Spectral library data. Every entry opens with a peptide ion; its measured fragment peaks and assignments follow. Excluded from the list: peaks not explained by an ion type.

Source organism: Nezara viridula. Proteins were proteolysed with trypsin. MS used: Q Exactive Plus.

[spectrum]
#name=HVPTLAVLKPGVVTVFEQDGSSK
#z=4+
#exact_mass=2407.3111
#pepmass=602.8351
173.128/11 int(VT-CO)
201.123/4 int(VT)
209.139/61 a2
213.158/3 int(VL)
234.145/9 y2
237.134/100 b2
249.123/15 int(FE-CO)
254.149/10 int(PGV)
277.117/13 int(FE)
310.178/5 b6^2
353.216/11 int(PGVV)
359.713/3 b7^2
378.196/26 y4
382.241/9 int(KPGV)
383.229/4 int(PTLA)
435.235/4 b4
449.201/15 y8^2
493.226/22 y5
548.317/12 b5
557.345/3 b11^2
606.877/16 b12^2
619.359/23 b6
621.281/33 y6
656.411/14 b13^2
697.931/23 b14-H2O^2
706.933/14 b14^2
718.422/26 b7
732.313/13 y7-H2O
750.324/47 y7
756.466/5 b15^2
831.508/17 b8
880.363/4 y8-NH3
897.394/90 y8
996.453/15 y9
1097.499/8 y10
How sure: 99%

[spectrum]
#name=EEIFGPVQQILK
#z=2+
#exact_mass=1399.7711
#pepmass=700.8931
102.055/5 a1
120.081/42 imm(F)
129.102/10 y1-H2O
130.086/7 y1-NH3
147.112/14 y1
199.180/21 int(IL-CO)
227.175/8 int(IL)
231.097/25 a2
233.165/14 int(IF-CO)
241.081/26 b2-H2O
259.092/100 b2
260.196/7 y2
261.159/5 int(IF)
325.188/3 int(PVQ)
354.165/24 b3-H2O
372.176/24 b3
373.277/2 y3
382.207/2 int(GPVQ)
413.262/17 y7^2
441.775/11 y8^2
453.247/2 int(PVQQ)
501.230/3 b4-H2O
501.341/7 y4
515.309/12 y9^2
566.328/6 int(PVQQI)
612.374/5 y5-NH3
629.396/14 y5
679.412/3 int(PVQQIL)
825.516/41 y7
882.539/96 y8
1029.608/71 y9
1142.689/11 y10
How sure: 99%

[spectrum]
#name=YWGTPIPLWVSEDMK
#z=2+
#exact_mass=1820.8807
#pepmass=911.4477
136.075/36 imm(Y)
147.112/2 y1
159.091/10 imm(W)
183.149/12 int(PI-CO)
211.143/9 int(PI)
244.107/3 int(WG)
278.153/8 y2
322.154/63 a2
327.144/5 int(WGT-H2O)
345.156/9 int(WGT)
350.149/70 b2
393.180/2 y3
397.222/7 int(PLW)
407.170/21 b3
480.225/7 a4
490.206/13 b4-H2O
496.292/8 int(PLWV)
508.218/20 b4
522.217/2 y4
552.773/7 y9^2
583.325/2 int(PLWVS)
587.260/2 b5-H2O
607.357/2 int(PIPLW)
609.252/20 y5
700.345/13 b6-H2O
706.428/5 int(PIPLWV)
708.320/17 y6
718.359/6 b6
727.869/3 y13-H2O^2
894.400/16 y7
902.433/3 prec-H2O^2
1086.535/3 y9-H2O
1104.537/100 y9
1217.618/5 y10
1296.661/2 y11-H2O
1314.672/100 y11
1415.715/7 y12
1454.735/7 y13-H2O
1472.743/41 y13
How sure: 99%

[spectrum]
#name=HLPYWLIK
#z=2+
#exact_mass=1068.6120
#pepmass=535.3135
84.081/8 imm(K-NH3)
86.097/71 imm(L/I)
110.071/73 imm(H)
129.102/12 y1-H2O
130.086/11 y1-NH3
136.075/30 imm(Y)
147.112/18 y1
159.091/9 imm(W)
223.155/100 a2
251.150/98 b2
260.197/9 y2
261.123/14 int(PY)
300.170/4 int(WL)
373.278/5 y3
447.201/30 int(PYW)
511.266/3 b4
559.359/8 y4
560.285/32 int(LPYW)
673.368/11 int(PYWLI)
697.343/10 b5
810.428/10 b6
819.474/68 y6
932.558/6 y7
How sure: 99%

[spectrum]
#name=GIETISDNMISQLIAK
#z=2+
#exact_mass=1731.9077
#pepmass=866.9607
129.102/8 y1-H2O
130.086/2 y1-NH3
143.118/46 a2
147.112/10 y1
171.112/29 b2
187.144/9 int(TI-CO)
201.123/3 y2-NH3
203.103/2 int(ET-CO)
213.087/13 int(ET-H2O)
215.139/3 int(TI)
218.149/31 y2
231.096/6 int(ET)
272.158/2 a3
300.155/13 b3
329.182/2 int(ISQ)
331.231/11 y3
373.207/2 a4
383.191/41 b4-H2O
401.202/26 b4
442.267/2 int(ISQL)
444.320/11 y4
486.293/10 a5
496.275/18 b5-H2O
514.289/3 b5
572.376/2 y5
659.406/37 y6
772.490/16 y7
903.521/11 y8
943.418/2 b9-H2O
1017.574/18 y9
1132.602/20 y10
1201.626/3 y11-H2O
1219.634/100 y11
1332.713/18 y12
1433.773/16 y13
How sure: 99%